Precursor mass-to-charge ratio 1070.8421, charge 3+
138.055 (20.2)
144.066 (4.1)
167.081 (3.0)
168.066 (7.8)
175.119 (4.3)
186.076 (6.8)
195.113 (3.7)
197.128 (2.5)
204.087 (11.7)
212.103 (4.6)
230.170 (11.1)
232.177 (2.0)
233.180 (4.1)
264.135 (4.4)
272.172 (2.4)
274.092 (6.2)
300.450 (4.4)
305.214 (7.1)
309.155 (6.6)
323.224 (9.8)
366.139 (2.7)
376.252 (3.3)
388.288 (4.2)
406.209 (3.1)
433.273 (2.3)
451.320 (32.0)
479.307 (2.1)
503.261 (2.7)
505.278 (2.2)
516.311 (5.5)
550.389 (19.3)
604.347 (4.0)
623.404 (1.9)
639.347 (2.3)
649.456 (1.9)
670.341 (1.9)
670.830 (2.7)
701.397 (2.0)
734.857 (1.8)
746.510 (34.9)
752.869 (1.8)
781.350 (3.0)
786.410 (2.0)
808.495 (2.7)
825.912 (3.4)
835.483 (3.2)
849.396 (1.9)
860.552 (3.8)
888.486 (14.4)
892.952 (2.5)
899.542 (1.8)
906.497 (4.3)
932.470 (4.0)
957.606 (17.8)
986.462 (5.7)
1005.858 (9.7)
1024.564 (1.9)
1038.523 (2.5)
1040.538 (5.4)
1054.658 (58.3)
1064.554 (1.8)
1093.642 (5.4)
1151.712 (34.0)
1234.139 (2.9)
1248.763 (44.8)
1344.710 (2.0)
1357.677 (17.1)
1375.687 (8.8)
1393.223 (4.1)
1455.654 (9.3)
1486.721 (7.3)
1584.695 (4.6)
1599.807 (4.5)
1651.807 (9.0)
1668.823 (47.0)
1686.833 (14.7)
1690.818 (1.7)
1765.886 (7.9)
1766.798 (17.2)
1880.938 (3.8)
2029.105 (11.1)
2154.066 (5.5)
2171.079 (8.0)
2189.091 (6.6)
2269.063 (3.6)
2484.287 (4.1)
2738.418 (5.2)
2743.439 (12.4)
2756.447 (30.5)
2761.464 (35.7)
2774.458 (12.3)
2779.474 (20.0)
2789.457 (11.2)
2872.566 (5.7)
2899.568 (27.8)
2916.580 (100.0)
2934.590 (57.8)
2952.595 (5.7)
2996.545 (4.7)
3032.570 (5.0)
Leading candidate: [+304.2071]-AGT[+79.9663]RTDS[+79.9663]REDEIS[+79.9663]PPPPNPVVK[+304.2071] (90%); else [+304.2071]-AGTRT[+79.9663]DS[+79.9663]REDEIS[+79.9663]PPPPNPVVK[+304.2071] (5%)
Modifications: a TMTpro tag on the N-terminus, phosphorylation on T3, phosphorylation on S7, phosphorylation on S13 and a TMTpro tag on K22
Molecular formula: C116[13C]14H217N32[15N]4O51P3
Calculated monoisotopic mass: 3209.5057 Da
Matched intensity: 31%
Source protein: cAMP-dependent protein kinase type I-alpha regulatory subunit (PRKAR1A, P10644)
Position in protein: 71-92
Protein's organism: Homo sapiens
Neutral mass: 3209.504 Da
Interpreted peaks for the first candidate: 305.21 = intact tag, 309.16 = int. PPN, 376.25 = b1, 406.21 = int. PPPN, 433.27 = b2, 451.32 = y1, 479.31 = y6 2+, 503.26 = int. PPPPN, 505.28 = int. PPNPV, 516.31 = b3-H3PO4, 550.39 = y2, 604.35 = int. PPNPVV, 649.46 = y3, 746.51 = y4, 849.40 = b12-H3PO4 2+, 860.55 = y5, 888.49 = b6-H3PO4, 957.61 = y6, 986.46 = b6, 1054.66 = y7, 1151.71 = y8, 1248.76 = y9, 1455.65 = b10-H3PO4, 1584.70 = b11-H3PO4

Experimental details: Sampled organism(s): Homo sapiens. The study looks for molecular signatures of myocardial recovery after left ventricular assist device (LVAD) support in heart failure. Paired pre- and post-LVAD left ventricular samples from responders and non-responders, plus non-failing control hearts, were profiled by TMTpro quantitative proteomics and phosphoproteomics. The sample: material: left ventricular myocardium. Proteins were proteolysed with trypsin. MS instrument: Q Exactive HF-X. Charge deconvolution was applied to those fragments whose charge was readable.